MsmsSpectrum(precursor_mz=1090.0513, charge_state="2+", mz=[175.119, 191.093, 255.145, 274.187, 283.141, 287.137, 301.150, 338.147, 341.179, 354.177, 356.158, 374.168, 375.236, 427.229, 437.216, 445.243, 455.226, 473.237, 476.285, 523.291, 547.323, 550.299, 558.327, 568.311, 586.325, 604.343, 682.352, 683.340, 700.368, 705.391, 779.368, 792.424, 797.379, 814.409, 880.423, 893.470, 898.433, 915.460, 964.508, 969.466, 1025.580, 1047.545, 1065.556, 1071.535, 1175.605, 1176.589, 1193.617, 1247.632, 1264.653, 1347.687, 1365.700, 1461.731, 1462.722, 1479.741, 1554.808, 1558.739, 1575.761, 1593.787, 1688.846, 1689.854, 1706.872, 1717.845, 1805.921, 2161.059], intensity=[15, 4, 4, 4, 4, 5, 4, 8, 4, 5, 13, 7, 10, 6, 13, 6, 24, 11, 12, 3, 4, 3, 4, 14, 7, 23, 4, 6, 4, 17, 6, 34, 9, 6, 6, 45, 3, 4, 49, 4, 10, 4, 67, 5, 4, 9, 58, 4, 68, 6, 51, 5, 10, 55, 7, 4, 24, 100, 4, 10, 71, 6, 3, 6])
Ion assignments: [(175.119, "y1 +R"), (274.187, "y2 +V"), (375.236, "y3 +T"), (476.285, "y4 +T"), (547.323, "y5 +A"), (604.343, "y6 +G"), (705.391, "y7 +T"), (792.424, "y8 +S"), (893.470, "y9 +T"), (964.508, "y10 +A"), (1065.556, "y11 +T"), (1193.617, "y12 +Q"), (1264.653, "y13 +A"), (1365.700, "y14 +T"), (1479.741, "y15 +N"), (1593.787, "y16 +N"), (1706.872, "y17 +L"), (287.137, "b4"), (374.168, "b5 +S"), (473.237, "b6 +V"), (586.325, "b7 +L"), (700.368, "b8 +N"), (814.409, "b9 +N"), (915.460, "b10 +T"), (1575.761, "b17"), (1047.545, "y11-H2O"), (1175.605, "y12-H2O"), (1176.589, "y12-NH3"), (1247.632, "y13-NH3"), (1347.687, "y14-H2O"), (1461.731, "y15-H2O"), (1462.722, "y15-NH3"), (1688.846, "y17-H2O"), (1689.854, "y17-NH3"), (356.158, "b5-H2O"), (455.226, "b6-H2O"), (568.311, "b7-H2O"), (682.352, "b8-H2O"), (898.433, "b10-NH3"), (969.466, "b11-NH3"), (1558.739, "b17-NH3"), (445.243, "a6"), (558.327, "a7"), (283.141, "TAQ-H2O internal"), (301.150, "TAQ internal")]
Top candidate: TAGGSVLNNTAQTATSTGATTVR
Match probability: 0.99
Theoretical neutral mass: 2178.0877 Da
Precursor mass error: +0.2 ppm
Intensity explained: 89%
Source protein: DNA-binding protein (SRIMR7_19780, A0ABY3Z256)
Position in protein: 103-125
Organism: Streptomyces rimosus
Neutral mass: 2178.088 Da

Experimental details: Species sampled: Streptomyces rimosus subsp. rimosus. Experimental condition: material: cells. The peptides result from digestion with trypsin. Spectra from Q Exactive HF. Processing: isotope clusters collapsed and converted to charge 1; other peaks left as measured.